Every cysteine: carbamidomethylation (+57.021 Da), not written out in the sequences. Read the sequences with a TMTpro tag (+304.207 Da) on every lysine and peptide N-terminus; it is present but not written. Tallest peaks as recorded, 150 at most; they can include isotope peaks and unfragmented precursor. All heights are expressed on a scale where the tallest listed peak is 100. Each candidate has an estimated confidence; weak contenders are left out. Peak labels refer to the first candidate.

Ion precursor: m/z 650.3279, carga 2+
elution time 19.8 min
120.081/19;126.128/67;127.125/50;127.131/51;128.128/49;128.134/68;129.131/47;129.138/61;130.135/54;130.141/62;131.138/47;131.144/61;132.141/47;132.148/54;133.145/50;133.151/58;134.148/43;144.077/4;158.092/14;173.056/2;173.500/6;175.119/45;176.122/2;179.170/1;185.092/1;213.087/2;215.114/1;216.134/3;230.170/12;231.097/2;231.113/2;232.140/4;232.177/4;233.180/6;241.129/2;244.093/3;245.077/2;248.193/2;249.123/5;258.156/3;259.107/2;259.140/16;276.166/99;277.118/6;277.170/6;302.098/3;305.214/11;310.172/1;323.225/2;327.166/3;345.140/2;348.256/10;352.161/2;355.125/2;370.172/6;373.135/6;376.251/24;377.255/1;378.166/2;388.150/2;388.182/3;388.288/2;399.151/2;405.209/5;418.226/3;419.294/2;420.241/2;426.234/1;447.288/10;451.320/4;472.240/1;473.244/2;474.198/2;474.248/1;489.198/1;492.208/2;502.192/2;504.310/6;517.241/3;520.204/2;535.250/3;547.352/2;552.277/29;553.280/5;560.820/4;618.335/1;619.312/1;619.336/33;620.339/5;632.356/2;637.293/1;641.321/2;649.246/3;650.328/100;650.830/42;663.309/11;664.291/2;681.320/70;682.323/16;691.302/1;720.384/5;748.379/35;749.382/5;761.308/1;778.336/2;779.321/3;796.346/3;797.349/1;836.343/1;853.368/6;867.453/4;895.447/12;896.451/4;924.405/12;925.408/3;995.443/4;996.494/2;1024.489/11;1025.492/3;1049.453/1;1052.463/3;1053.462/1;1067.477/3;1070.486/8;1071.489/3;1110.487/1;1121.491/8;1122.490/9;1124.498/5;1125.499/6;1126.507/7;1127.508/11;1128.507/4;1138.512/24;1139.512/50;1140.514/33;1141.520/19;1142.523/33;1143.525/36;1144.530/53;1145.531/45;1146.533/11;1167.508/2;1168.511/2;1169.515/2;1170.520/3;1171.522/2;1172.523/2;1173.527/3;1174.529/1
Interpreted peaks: 175.119 = y1, 276.166 = y2, 405.209 = y3, 552.277 = y4, 681.320 = y5, 796.346 = y6, 853.368 = y7, 924.405 = y8, 376.251 = b1, 447.288 = b2, 504.310 = b3, 619.336 = b4, 748.379 = b5, 895.447 = b6, 1024.489 = b7, 158.092 = y1-NH3, 258.156 = y2-H2O, 259.140 = y2-NH3, 388.182 = y3-NH3, 535.250 = y4-NH3, 663.309 = y5-H2O, 664.291 = y5-NH3, 778.336 = y6-H2O, 779.321 = y6-NH3, 836.343 = y7-NH3, 348.256 = a1, 419.294 = a2, 720.384 = a5, 867.453 = a6, 996.494 = a7, 641.321 = precursor-H2O++, 650.328 = precursor++, 173.056 = internal GD, 213.087 = internal ET-H2O, 231.097 = internal ET, 244.093 = internal AGD, 245.077 = internal DE, 249.123 = internal EF-CO, 259.107 = internal EF-H2O, 277.118 = internal EF, 302.098 = internal GDE, 373.135 = internal AGDE, 378.166 = internal FET, 120.081 = imm(F), 305.214 = whole tag, 126.128 = tag reporter, 127.125 = tag reporter, 127.131 = tag reporter, 128.128 = tag reporter, 128.134 = tag reporter, 129.131 = tag reporter, 129.138 = tag reporter, 130.135 = tag reporter, 130.141 = tag reporter, 131.138 = tag reporter, 131.144 = tag reporter, 132.141 = tag reporter, 132.148 = tag reporter, 133.145 = tag reporter, 133.151 = tag reporter, 134.148 = tag reporter, 176.122 = y1 isotope, 277.170 = y2 isotope, 377.255 = b1 isotope, 553.280 = y4 isotope, 620.339 = b4 isotope, 650.830 = precursor++ isotope, 682.323 = y5 isotope, 749.382 = b5 isotope, 797.349 = y6 isotope, 896.451 = b6 isotope, 925.408 = y8 isotope, 1025.492 = b7 isotope
Peptide: AAGDEFETR
ID confidence: very high, 99%
Modified residues: only the fixed ones | Calculated monoisotopic mass: 1298.6427 Da | Precursor error: -1.1 ppm | Matched intensity: 76% | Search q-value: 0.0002 | Residues whose order the peaks leave open: none

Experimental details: The sample comes from Rattus norvegicus. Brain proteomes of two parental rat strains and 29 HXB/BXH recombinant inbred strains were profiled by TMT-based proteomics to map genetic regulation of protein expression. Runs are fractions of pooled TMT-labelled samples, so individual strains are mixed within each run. Recorded for this sample: material: whole brain. The peptides result from digestion with trypsin. Instrument and fragmentation method: Orbitrap Fusion, HCD.